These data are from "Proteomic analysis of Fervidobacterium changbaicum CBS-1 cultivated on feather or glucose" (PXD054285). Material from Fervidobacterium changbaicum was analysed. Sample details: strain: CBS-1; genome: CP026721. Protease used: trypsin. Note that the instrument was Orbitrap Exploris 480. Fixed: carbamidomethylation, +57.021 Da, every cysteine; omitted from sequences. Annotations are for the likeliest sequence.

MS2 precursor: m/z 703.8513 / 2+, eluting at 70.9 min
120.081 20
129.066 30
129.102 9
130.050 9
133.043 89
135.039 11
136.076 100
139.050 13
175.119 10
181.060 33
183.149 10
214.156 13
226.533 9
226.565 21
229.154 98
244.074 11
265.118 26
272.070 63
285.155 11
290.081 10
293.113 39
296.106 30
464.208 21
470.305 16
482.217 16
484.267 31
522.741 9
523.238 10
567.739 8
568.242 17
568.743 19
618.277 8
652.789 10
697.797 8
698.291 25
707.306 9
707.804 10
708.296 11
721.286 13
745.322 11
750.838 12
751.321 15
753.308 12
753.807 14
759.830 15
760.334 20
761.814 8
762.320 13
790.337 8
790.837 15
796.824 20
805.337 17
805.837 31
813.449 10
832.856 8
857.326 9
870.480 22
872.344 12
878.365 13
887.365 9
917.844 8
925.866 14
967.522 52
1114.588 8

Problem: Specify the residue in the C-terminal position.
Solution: Arginine, i.e. R.

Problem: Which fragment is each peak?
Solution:
- 136.08: immonium Y
- 967.52: y9
- 293.11: b2
- 484.27: y9++
- 265.12: a2
- 870.48: y8
- 120.08: immonium F
- 470.31: y4
- 175.12: y1
- 813.45: y7
- 1114.59: y10

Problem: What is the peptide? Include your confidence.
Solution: YEFPGDEVPVVR - 99%

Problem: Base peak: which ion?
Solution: m/z 136.076, ion immonium Y, the immonium ion of tyrosine.